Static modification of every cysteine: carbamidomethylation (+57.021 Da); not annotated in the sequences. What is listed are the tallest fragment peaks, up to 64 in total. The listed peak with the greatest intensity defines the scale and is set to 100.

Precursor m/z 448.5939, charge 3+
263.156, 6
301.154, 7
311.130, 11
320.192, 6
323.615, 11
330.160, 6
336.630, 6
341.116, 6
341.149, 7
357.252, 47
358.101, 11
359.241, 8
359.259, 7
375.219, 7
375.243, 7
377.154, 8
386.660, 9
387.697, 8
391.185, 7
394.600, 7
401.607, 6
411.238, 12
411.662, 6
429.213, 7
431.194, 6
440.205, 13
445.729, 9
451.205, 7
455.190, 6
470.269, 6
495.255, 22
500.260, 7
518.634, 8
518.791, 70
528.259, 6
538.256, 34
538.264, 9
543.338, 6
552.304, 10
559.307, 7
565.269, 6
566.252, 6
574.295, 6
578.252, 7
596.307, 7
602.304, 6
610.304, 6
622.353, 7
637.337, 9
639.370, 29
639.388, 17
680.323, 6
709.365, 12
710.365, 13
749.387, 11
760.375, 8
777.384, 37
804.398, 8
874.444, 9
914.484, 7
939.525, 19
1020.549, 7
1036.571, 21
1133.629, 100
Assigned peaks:
357.252,y3+
639.388,y6+
320.192,y6++
939.525,y9+
470.269,y9++
1036.571,y10+
518.791,y10++
1133.629,y11+
263.156,y5-NH3++
622.353,y6-NH3+
495.255,internal-PPKGD
Interpretation: LPPPKGDPNAPLK 90%
Mods: none
Calculated mass: 1342.7609 Da
Mass error: -0.8 ppm
Share of listed intensity explained: 40%
Bonds covered: 5 of 12
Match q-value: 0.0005
Protein's organism: Caulobacter vibrioides
Stretches of unproven order: L1-P2, K5-D7, P8-A10, P11-K13

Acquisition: Source species: Caulobacter vibrioides NA1000. Recorded for this sample: strain: NA1000; medium: PYE. Enzyme used for proteolysis: trypsin. The peptides were measured on timsTOF Pro.